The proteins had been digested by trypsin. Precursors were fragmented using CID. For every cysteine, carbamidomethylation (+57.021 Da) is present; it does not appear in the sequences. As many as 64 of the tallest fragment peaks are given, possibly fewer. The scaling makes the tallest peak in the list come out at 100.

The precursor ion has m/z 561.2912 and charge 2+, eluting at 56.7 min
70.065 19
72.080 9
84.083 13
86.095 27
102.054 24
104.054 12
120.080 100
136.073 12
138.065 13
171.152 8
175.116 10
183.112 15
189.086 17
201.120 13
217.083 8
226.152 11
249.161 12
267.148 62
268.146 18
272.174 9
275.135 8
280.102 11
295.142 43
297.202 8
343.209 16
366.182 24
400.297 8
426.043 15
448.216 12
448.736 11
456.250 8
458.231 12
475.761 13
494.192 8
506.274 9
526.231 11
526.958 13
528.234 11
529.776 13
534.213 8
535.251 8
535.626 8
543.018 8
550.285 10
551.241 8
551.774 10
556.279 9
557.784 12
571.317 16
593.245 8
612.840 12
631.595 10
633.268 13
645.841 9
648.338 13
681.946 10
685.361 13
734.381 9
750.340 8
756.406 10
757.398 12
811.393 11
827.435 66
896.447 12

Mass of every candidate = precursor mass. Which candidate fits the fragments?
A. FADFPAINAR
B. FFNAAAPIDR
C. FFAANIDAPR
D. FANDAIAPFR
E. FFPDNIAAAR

C
Looking at matched b and y ions, we get 1 for A, 4 for B, 10 for C, 1 for D and 3 for E.

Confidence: 0.99
Labelled peaks:
ion	m/z
immonium F	120.08
y8	827.44
a2	267.15
b2	295.14
immonium L/I	86.10
b3	366.18
immonium P	70.07
y5	571.32
y3	343.21
y6	685.36
y4	458.23
y7	756.41
y1	175.12
y2	272.17